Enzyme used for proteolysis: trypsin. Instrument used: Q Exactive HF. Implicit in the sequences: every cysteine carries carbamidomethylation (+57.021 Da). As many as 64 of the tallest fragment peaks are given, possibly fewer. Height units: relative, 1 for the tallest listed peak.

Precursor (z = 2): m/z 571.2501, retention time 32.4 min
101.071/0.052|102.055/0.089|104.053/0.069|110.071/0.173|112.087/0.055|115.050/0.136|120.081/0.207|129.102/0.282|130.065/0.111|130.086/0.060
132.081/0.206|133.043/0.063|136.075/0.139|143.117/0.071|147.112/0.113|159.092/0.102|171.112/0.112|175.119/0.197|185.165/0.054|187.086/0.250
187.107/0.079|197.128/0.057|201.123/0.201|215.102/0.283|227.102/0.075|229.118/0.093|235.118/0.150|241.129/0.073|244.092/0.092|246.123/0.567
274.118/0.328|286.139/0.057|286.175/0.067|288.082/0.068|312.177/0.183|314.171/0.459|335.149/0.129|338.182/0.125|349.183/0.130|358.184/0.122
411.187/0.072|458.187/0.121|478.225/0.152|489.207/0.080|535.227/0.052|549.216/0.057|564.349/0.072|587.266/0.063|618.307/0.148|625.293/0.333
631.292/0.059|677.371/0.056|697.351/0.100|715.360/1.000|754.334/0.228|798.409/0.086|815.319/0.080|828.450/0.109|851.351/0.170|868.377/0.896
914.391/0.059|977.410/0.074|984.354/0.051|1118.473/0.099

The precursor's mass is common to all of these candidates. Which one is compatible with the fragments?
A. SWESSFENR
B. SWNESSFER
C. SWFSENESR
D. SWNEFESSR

Option: D; peptide: SWNEFESSR. Matches among the b and y ions: 3 for A, 5 for B, 3 for C and 7 for D.

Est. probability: 0.99
Fragment ions: 868.377 (y7), 246.123 (a2), 625.293 (y5), 274.118 (b2), 754.334 (y6), 120.081 (imm(F)), 175.119 (y1), 851.351 (y7-NH3), 478.225 (y4), 349.183 (y3), 159.092 (imm(W)), 102.055 (imm(E)), 112.087 (imm(R-NH3))